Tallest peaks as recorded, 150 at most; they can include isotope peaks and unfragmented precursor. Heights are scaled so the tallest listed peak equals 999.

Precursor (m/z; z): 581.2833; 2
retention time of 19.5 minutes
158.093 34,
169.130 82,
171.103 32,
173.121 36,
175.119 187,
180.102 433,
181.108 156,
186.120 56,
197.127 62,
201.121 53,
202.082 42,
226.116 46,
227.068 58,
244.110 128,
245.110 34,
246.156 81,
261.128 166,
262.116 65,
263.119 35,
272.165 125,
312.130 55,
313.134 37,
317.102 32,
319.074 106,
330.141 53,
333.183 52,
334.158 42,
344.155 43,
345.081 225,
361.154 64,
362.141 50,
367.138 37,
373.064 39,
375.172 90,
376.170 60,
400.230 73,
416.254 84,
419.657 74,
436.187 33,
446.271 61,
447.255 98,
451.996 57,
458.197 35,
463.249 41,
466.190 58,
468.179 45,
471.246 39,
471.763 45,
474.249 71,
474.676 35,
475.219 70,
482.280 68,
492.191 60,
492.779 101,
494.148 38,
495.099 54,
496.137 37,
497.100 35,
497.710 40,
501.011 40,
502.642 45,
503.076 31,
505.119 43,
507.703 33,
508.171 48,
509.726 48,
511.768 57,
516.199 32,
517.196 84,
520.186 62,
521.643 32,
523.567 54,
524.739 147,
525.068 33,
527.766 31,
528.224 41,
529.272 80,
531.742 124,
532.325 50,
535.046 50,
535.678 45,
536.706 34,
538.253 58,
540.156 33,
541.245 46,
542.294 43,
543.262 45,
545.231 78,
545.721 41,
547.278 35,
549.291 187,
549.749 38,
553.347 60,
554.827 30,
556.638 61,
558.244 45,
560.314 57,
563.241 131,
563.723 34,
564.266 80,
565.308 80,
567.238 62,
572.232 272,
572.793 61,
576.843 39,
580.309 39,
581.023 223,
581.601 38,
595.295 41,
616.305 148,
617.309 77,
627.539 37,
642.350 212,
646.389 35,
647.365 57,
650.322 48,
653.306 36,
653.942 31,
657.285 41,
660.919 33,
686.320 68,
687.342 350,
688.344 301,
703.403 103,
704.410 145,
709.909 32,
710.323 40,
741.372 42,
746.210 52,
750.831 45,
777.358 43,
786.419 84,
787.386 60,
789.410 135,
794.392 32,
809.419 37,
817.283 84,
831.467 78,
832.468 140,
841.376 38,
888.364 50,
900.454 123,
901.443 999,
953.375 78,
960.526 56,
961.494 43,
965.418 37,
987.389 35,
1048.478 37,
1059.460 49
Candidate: IM[Oxidation]N[Deamidated]VASEGAPR
Reliability: 85%
Alternative assignments: nothing close
Modifications: oxidation on M2 and deamidation on N3
Molecular formula: C47H80N14O18S
Precursor error: +2.1 ppm
Matched intensity: 25%
Cleavages seen: 8 of 10
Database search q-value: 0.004
Species: Toxoplasma gondii
Order not fixed by the main ion series: G8-P10
Annotation: 175.12 [y1] | 400.23 [y4] | 529.27 [y5] | 616.31 [y6] | 687.34 [y7] | 786.42 [y8] | 901.44 [y9] | 1048.48 [y10] | 524.74 [y10²⁺] | 261.13 [b2] | 475.22 [b4] | 158.09 [y1-NH3] | 197.13 [b2-CH4SO] | 458.20 [b4-NH3] | 362.14 [M[Oxidation]N[Deamidated]V internal] | 617.31 [y6 iso1] | 688.34 [y7 iso1]

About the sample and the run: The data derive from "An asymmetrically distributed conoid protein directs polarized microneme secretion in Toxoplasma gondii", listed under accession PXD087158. The sample was sourced from Toxoplasma gondii ME49. Proximity-labelling proteomics in Toxoplasma gondii to map protein neighbourhoods of the inner conoid. CF5-TurboID samples were compared with cytosolic TurboID controls, and N- and C-terminal ICAT TurboID fusions were compared with matching controls, with two to three biological replicates each. The sample: extract: streptavidin enrichment of biotinylated proteins, in-gel tryptic digest. Digestion protease: trypsin.